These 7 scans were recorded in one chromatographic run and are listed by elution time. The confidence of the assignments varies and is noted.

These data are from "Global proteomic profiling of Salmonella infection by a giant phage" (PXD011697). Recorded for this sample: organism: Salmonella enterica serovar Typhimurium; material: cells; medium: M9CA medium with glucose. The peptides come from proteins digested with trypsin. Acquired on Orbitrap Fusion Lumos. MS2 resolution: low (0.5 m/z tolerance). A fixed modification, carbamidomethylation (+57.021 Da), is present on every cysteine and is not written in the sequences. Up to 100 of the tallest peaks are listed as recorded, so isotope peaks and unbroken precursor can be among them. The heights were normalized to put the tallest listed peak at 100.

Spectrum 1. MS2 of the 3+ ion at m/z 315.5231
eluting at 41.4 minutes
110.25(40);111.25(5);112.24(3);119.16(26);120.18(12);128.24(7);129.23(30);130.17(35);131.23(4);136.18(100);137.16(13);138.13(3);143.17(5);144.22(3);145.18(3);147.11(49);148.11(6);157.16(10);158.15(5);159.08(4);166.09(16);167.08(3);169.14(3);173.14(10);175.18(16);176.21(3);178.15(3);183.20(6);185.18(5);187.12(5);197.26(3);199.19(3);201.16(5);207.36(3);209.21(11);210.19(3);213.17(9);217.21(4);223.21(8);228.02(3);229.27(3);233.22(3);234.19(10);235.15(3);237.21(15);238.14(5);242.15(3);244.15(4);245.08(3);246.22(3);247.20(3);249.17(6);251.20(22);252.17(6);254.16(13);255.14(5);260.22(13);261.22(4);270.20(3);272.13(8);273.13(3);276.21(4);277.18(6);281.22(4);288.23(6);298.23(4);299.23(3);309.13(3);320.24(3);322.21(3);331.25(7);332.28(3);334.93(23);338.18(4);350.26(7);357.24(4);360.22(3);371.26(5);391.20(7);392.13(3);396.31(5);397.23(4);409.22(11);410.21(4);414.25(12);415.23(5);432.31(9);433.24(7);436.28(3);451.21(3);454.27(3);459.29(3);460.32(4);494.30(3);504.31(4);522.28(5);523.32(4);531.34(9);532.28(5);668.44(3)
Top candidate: YIHVTAIK [low]; or YIHVTALK [low]
Labelled peaks (top candidate):
110.25: Imm-H
129.23: y1-H2O
136.18: Imm-Y
147.11: y1
260.22: y2
277.18: b2
331.25: y3
334.93: y6^2
414.25: b3
432.31: y4
531.34: y5
668.44: y6

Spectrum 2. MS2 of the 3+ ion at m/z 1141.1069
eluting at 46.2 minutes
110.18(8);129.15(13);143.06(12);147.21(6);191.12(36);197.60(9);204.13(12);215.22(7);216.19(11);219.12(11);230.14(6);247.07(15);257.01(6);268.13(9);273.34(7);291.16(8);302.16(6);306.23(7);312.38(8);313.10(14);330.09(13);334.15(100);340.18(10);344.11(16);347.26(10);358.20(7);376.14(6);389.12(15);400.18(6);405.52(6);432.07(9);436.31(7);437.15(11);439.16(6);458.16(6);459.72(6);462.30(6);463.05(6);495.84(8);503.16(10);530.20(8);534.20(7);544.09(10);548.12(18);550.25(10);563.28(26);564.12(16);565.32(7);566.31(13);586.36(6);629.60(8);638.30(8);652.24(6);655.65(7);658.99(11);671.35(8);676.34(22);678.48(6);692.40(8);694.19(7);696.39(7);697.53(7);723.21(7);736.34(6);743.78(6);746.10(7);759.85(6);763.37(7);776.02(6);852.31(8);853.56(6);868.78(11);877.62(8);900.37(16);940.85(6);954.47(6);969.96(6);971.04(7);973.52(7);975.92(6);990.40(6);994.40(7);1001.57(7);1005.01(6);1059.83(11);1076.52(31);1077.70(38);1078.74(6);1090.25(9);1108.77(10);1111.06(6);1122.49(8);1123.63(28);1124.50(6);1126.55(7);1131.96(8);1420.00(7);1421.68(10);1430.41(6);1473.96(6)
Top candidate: SMDMTQPEGEHSSHEGMEGMDMSHAESANSKG [fairly high]
Mods: none
Molecular formula: C132H205N41O56S5
Theoretical neutral mass: 3420.3057 Da
Bond coverage: 12 of 31
Labelled peaks:
110.18: Imm-H
191.12: a2
204.13: y2
219.12: b2
291.16: y3
306.23: a3
334.15: b3
437.15: a4
548.12: b5-H2O
563.28: y6
566.31: b5
676.34: b6-H2O
692.40: y7
694.19: b6
763.37: y8
900.37: y9
1090.25: y21^2
1421.68: y14

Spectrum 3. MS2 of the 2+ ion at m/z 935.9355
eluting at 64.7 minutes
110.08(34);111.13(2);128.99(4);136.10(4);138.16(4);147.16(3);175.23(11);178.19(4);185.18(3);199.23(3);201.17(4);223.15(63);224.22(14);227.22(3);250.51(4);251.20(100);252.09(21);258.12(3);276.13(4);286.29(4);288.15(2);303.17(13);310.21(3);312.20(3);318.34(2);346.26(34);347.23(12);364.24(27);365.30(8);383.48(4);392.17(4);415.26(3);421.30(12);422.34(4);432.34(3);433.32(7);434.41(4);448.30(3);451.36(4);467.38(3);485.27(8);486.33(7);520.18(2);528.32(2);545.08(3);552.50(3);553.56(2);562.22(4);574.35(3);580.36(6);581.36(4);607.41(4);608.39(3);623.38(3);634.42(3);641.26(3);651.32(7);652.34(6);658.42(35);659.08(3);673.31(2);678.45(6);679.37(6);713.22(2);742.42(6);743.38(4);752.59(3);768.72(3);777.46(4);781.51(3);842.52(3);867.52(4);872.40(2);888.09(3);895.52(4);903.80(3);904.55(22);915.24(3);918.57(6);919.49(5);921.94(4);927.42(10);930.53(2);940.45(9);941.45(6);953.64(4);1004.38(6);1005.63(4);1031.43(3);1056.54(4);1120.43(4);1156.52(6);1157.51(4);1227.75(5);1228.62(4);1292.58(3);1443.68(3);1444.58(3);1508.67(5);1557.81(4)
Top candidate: HLISEATDYVAADYM[Oxidation]R [high]
Mods: oxidation on M15
Molecular formula: C81H123N21O28S
Theoretical neutral mass: 1869.8567 Da
Bond coverage: 9 of 15
Labelled peaks:
136.10: Imm-Y
175.23: y1
223.15: a2
251.20: b2
346.26: b3-H2O
364.24: b3
365.30: b3 13C
433.32: b4-H2O
451.36: b4
485.27: y3
580.36: b5
623.38: a6
651.32: b6
742.42: y6
752.59: b7

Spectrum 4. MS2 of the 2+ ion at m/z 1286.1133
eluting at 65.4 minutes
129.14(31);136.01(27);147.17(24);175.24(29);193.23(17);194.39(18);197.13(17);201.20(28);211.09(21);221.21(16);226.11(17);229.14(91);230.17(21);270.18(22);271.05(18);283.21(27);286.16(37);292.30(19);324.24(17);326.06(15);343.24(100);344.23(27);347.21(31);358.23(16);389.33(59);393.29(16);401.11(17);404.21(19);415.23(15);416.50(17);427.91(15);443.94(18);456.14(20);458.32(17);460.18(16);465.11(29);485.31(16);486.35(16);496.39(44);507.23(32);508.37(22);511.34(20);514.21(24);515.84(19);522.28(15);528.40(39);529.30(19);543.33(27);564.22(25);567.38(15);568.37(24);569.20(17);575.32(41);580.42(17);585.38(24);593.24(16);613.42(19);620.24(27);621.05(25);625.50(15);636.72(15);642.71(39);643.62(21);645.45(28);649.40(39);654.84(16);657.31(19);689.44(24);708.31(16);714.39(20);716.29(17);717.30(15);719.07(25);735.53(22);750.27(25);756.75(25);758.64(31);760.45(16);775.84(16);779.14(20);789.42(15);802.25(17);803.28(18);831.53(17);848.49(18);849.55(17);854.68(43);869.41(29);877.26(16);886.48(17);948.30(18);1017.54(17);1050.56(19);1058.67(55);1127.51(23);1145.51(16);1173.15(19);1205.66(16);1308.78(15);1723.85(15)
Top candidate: EVIDGYGNPATFYQMQDNGKPVK [fairly high]
Mods: none
Molecular formula: C114H171N29O37S
Theoretical neutral mass: 2570.2111 Da
Bond coverage: 7 of 22
Labelled peaks:
129.14: y1-H2O
136.01: Imm-Y
147.17: y1
201.20: a2
211.09: b2-H2O
229.14: b2
324.24: b3-H2O
343.24: y3
486.35: a5
496.39: b5-H2O
511.34: y5-NH3
514.21: b5
528.40: y5
642.71: y6
643.62: y6 13C
649.40: a6
716.29: b7-H2O
848.49: b8
1127.51: y10-NH3
1723.85: y15

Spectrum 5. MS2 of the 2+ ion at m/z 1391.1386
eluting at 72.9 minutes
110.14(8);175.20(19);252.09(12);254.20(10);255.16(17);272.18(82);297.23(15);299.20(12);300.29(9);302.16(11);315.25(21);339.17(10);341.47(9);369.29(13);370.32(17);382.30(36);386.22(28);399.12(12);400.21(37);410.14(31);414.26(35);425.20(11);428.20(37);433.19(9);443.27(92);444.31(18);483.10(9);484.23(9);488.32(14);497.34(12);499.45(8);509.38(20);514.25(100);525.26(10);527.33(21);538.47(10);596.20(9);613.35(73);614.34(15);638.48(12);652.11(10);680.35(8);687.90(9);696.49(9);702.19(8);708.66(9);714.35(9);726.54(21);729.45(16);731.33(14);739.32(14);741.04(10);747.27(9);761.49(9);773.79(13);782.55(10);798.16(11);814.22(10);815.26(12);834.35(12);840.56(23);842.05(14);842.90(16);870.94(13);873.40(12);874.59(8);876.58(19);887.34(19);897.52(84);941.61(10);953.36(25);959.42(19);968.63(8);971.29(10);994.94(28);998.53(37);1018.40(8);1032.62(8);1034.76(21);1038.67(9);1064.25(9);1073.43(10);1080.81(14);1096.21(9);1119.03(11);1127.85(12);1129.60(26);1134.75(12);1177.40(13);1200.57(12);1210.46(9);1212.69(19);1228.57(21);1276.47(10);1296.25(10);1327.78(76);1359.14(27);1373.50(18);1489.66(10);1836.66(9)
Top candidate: EAGGIVSDFTGGHNYM[Oxidation]MTGNIVAGNPR [fairly high]
Mods: oxidation on M16
Molecular formula: C117H181N35O40S2
Theoretical neutral mass: 2780.2646 Da
Bond coverage: 18 of 26
Labelled peaks:
110.14: Imm-H
175.20: y1
254.20: y2-H2O
255.16: y2-NH3
272.18: y2
297.23: b4-H2O
315.25: b4
386.22: y3
400.21: a5
410.14: b5-H2O
425.20: y4-H2O
428.20: b5
443.27: y4
444.31: y4 13C
509.38: b6-H2O
514.25: y5
527.33: b6
613.35: y6
614.34: b7
726.54: y7
729.45: b8
840.56: y8
876.58: b9
897.52: y9
959.42: b10-H2O
998.53: y10
1073.43: b12-H2O
1129.60: y11
1200.57: a13
1228.57: b13

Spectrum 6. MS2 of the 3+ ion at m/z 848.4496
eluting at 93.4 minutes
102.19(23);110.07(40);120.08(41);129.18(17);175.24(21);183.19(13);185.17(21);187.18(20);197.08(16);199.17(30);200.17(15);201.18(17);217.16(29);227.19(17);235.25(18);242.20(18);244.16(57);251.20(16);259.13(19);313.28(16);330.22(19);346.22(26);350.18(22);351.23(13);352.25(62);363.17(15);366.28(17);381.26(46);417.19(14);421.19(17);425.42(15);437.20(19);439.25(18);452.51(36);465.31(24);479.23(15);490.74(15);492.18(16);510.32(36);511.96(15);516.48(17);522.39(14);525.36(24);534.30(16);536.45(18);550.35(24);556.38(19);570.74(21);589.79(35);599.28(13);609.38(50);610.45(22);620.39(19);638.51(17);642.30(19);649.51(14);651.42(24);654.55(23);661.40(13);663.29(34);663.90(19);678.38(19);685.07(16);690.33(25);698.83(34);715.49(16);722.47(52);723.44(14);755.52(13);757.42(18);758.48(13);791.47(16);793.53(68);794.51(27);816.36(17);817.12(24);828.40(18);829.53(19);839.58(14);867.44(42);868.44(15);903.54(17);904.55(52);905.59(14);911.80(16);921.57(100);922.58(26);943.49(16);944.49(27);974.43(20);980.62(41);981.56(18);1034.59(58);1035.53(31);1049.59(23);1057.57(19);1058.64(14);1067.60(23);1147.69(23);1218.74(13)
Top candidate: TLHLADSELSEEALIQALVEHPK [high]
Mods: none
Molecular formula: C112H183N29O38
Theoretical neutral mass: 2542.3279 Da
Bond coverage: 17 of 22
Labelled peaks:
110.07: Imm-H
129.18: y1-H2O
187.18: a2
227.19: y2-NH3
244.16: y2
352.25: b3
381.26: y3
465.31: b4
510.32: y4
534.30: b10^2
536.45: b5
589.79: b11-H2O^2
609.38: y5
610.45: y5 13C
651.42: b6
663.29: b12^2
698.83: b13^2
722.47: y6
723.44: y6 13C
755.52: b14^2
793.53: y7
794.51: y7 13C
867.44: b8
868.44: b8 13C
903.54: y16^2 or y8-H2O
904.55: y8-NH3
905.59: y8-NH3 13C
911.80: b17^2
921.57: y8
922.58: y8 13C
980.62: b9
981.56: b9 13C
1034.59: y9
1035.53: y9 13C
1049.59: b10-H2O
1067.60: b10
1147.69: y10
1218.74: y11

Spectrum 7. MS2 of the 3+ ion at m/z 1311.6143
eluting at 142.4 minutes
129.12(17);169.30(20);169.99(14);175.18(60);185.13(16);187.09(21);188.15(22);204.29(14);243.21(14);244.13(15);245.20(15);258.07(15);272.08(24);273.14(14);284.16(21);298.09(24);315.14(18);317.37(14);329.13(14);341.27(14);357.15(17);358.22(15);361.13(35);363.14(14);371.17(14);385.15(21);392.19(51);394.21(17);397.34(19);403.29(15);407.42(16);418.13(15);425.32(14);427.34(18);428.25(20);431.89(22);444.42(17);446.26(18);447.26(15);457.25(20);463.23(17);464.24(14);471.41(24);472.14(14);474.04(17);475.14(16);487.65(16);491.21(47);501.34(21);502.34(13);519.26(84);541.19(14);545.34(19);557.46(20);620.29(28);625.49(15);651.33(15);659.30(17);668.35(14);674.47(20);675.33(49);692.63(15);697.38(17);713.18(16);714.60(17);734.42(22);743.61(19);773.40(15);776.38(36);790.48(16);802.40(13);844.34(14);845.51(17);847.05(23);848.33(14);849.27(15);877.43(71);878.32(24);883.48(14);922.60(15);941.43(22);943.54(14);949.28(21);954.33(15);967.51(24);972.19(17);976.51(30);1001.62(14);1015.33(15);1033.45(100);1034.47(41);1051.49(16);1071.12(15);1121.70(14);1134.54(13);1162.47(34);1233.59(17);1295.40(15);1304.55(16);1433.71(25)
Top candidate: QLDLPM[Oxidation]MVENNTSAYGTGFTVTIEAAEGVTTGVSAADR [medium]; or QLDLPMM[Oxidation]VENNTSAYGTGFTVTIEAAEGVTTGVSAADR [very low]
Labelled peaks (top candidate):
175.18: y1
272.08: y2-H2O
329.13: a3
357.15: b3
361.13: y3
519.26: y5
675.33: y7
776.38: y8
877.43: y9
878.32: y9 13C
976.51: y10
1033.45: y11
1034.47: y11 13C
1134.54: b21-H2O^2
1162.47: y12
1233.59: y13
1304.55: y14
1433.71: y15